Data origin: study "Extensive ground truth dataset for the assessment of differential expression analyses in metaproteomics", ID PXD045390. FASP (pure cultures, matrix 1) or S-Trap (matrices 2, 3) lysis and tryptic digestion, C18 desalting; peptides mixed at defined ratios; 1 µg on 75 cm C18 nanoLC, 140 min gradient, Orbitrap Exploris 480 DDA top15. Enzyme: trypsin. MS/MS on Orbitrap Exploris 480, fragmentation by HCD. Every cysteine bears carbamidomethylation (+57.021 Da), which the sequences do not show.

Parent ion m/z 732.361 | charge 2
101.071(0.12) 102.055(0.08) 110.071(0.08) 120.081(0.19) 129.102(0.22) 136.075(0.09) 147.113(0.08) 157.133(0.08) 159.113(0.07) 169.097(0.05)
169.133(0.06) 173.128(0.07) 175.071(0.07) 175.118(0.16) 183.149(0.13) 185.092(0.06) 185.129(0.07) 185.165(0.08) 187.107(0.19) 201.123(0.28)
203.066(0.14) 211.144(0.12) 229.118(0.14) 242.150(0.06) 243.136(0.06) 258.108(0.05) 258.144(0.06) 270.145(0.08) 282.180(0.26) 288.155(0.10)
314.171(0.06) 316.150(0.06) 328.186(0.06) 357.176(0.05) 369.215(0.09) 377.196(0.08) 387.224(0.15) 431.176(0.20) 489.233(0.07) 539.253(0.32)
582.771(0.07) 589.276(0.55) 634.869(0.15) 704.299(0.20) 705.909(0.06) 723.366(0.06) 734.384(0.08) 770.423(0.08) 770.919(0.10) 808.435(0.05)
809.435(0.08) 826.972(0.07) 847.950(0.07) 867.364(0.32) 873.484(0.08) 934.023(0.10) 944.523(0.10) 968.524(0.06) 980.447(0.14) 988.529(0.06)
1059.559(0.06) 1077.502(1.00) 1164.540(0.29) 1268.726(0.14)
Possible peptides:
1. VSLSPLYDPDMAR [99%]
Modifications: none | Chemical formula: C64H102N16O21S | Intensity explained: 59% | Bonds covered: 9 of 12 | Neutral mass: 1462.707 Da
Assignments: 175.118 [y1], 377.196 [y3], 589.276 [y5], 704.299 [y6], 867.364 [y7], 980.447 [y8], 1077.502 [y9], 539.253 [y9^2], 1164.540 [y10], 582.771 [y10^2], 187.107 [b2], 387.224 [b4], 169.097 [b2-18], 282.180 [b3-18], 369.215 [b4-18], 159.113 [a2], 173.128 [internal SL-28], 183.149 [internal PL-28], 185.092 [internal SP], 201.123 [internal SL], 211.144 [internal PL], 270.145 [internal SLS-18], 288.155 [internal SLS], 489.233 [internal PLYD], 136.075 [imm. Y]